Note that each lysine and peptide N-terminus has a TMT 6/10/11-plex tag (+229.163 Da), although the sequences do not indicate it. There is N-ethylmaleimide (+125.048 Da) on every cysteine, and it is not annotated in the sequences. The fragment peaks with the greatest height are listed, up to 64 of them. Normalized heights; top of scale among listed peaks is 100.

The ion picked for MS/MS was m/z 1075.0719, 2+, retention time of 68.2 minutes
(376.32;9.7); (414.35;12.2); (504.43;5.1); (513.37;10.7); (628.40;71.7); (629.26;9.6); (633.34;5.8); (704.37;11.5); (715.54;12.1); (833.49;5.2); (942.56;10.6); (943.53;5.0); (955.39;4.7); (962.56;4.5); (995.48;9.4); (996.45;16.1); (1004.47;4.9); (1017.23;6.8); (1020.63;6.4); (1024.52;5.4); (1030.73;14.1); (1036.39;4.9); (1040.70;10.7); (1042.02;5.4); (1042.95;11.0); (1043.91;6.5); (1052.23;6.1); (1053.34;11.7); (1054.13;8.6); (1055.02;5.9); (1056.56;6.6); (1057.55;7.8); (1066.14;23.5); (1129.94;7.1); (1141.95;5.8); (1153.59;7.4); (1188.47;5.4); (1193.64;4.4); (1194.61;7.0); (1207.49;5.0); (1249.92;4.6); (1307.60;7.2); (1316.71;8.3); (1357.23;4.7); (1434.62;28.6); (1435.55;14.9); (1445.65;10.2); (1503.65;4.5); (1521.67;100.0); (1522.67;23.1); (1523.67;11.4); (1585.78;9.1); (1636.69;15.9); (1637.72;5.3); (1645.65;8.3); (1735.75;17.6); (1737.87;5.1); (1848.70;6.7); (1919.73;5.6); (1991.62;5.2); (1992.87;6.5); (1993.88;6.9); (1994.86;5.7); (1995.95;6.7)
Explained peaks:
mz,ion
376.32,y1+
414.35,b2+
504.43,y2+
513.37,b3+
628.40,b4+
629.26,b4+ isotope
633.34,y3+
704.37,y4+
715.54,b5+
833.49,y5+
996.45,y6+
1040.70,b7+
1066.14,prec-H2O++
1153.59,b8+
1316.71,b9+
1434.62,y9+
1435.55,y9+ isotope
1445.65,b10+
1503.65,y10-H2O+
1521.67,y10+
1522.67,y10+ isotope
1636.69,y11+
1637.72,y11+ isotope
1645.65,b12+
1735.75,y12+
1848.70,y13+
What it could be:
  AIVDSPCIYEAEQK (confidence 99%)
Calculated mass: 2148.1179 Da
Mass error: +5.3 ppm
Taxon: Mus musculus

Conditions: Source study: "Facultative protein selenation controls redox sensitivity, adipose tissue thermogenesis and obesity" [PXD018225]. The sample originates from Mus musculus. Enzyme used for proteolysis: trypsin. Instrument: LTQ Orbitrap Velos; fragmentation: CID. Low-resolution MS/MS; allow 0.5 m/z on fragment masses.